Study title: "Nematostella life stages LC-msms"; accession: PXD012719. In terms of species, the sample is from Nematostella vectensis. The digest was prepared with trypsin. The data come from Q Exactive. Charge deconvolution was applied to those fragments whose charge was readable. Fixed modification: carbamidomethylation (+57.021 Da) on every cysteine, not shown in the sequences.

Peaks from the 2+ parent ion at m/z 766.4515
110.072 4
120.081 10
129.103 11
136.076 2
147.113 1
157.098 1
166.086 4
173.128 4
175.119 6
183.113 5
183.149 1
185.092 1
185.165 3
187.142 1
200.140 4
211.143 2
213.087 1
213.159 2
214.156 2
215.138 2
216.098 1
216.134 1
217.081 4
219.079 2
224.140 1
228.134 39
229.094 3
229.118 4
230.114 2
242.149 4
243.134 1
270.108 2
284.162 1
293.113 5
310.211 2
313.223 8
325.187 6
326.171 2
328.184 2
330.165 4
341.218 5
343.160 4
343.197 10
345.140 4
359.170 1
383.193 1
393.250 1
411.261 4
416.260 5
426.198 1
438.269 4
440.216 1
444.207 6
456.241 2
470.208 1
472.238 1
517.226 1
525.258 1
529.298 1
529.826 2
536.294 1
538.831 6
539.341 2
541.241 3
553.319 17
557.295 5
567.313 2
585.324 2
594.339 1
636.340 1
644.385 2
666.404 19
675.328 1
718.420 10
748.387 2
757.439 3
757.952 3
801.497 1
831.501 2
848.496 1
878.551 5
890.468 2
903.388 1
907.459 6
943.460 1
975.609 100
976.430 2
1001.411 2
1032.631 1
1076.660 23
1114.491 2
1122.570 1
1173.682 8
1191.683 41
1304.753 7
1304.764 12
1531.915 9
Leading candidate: AGVIDTPLVIHQLR
Match probability: 99%
Modified residues: none; Theoretical neutral mass: 1530.8882 Da; Precursor mass error: +0.2 ppm; Backbone bonds with an ion: 9 of 13; From protein: Myosin motor domain-containing protein (NEMVEDRAFT_v1g4553, A7RUF9); Location: 150-163; Taxon: Nematostella vectensis
Fragment assignments: 110.072 -> imm(H), 129.103 -> int(GV-CO), 157.098 -> int(GV), 175.119 -> y1, 183.149 -> int(PL-CO), 185.165 -> int(VI-CO), 200.140 -> a3, 211.143 -> int(PL), 213.159 -> int(VI), 214.156 -> int(QL-CO), 217.081 -> int(DT), 228.134 -> b3, 229.118 -> int(ID), 242.149 -> int(QL), 310.211 -> int(PLV), 313.223 -> a4, 328.184 -> int(VID), 330.165 -> int(IDT), 341.218 -> b4, 411.261 -> int(TPLV), 416.260 -> y3, 456.241 -> b5, 529.298 -> a6, 529.826 -> y9-H2O^2, 536.294 -> y4-NH3, 538.831 -> y9^2, 553.319 -> y4, 557.295 -> b6, 636.340 -> b7-H2O, 666.404 -> y5, 757.439 -> prec-H2O^2, 848.496 -> b9-H2O, 878.551 -> y7, 975.609 -> y8, 1076.660 -> y9, 1173.682 -> y10-H2O, 1191.683 -> y10, 1304.764 -> y11